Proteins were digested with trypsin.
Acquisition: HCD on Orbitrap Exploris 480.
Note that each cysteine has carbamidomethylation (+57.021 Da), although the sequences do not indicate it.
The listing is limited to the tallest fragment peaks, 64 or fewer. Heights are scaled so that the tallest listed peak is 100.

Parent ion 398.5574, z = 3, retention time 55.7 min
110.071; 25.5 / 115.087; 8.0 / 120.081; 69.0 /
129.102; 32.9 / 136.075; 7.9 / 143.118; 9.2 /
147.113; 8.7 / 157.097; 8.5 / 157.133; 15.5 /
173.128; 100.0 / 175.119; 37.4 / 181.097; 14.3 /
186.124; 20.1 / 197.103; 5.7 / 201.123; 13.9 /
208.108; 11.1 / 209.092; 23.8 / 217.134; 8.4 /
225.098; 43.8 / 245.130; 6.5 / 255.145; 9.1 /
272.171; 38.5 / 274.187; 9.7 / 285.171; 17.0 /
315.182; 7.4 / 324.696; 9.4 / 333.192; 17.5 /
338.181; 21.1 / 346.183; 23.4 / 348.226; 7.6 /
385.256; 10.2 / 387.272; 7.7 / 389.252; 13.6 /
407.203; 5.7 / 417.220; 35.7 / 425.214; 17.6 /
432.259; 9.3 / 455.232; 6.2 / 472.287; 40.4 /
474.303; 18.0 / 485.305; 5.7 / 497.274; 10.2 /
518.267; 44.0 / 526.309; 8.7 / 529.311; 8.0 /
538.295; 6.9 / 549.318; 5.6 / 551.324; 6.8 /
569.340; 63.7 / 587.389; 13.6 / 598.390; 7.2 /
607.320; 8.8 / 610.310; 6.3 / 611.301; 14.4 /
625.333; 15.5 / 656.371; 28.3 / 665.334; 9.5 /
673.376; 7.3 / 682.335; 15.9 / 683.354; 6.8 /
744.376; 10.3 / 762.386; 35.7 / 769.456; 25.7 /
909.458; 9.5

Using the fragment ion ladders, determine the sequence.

At charge 3+, a precursor m/z of 398.5574 gives a neutral mass of 1192.650 Da.

Reading from the C-terminal end, the y series starts at water plus a proton (19.018):
y1 175.119: +156.101 = R
y2 272.171: +97.052 = P
y3 385.256: +113.085 = L/I
y4 472.287: +87.031 = S
y5 569.340: +97.053 = P
y6 656.371: +87.031 = S
y7 769.456: +113.085 = L/I
Interval from the last y ion to the full peptide (MH+): 424.20 = unidentified residues

b series (read from the N-terminus; start 1.007, a proton):
b2 201.123: +200.116 = maybe L/I + S, or T + V; order not shown
b4 425.214: +224.091 = maybe H + S; order not shown
b5 538.295: +113.081 = L/I
b6 625.333: +87.038 = S

These singly charged ions give only part of the sequence: [200.116 Da][224.091 Da]LSPSLPR. Each L may be isoleucine.

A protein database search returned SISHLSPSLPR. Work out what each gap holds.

200.116 Da is SI, whose residues add up to 200.116.
224.091 Da is SH, whose residues add up to 224.091.
The whole peptide comes to 1192.656 Da, against 1192.650 measured.

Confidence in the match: 0.99
Fragment ions:
- imm. H, 110.07
- a2, 173.13
- y1, 175.12
- SH-CO internal, 197.10
- b2, 201.12
- SH internal, 225.10
- y2-NH3, 255.15
- y2, 272.17
- y5^2, 285.17
- ISH internal, 338.18
- y3, 385.26
- b4-H2O, 407.20
- b4, 425.21
- y4, 472.29
- y9^2, 497.27
- b5, 538.30
- y5-H2O, 551.32
- y5, 569.34
- b6-H2O, 607.32
- b6, 625.33
- y6, 656.37
- y7, 769.46
Another precursor seems to contribute: VGKFPFTANGR (3+), giving b2 157.10, y3 346.18, y4 417.22, b4 432.26, y5 518.27, b5 529.31, y6 665.33, y7 762.39, y8 909.46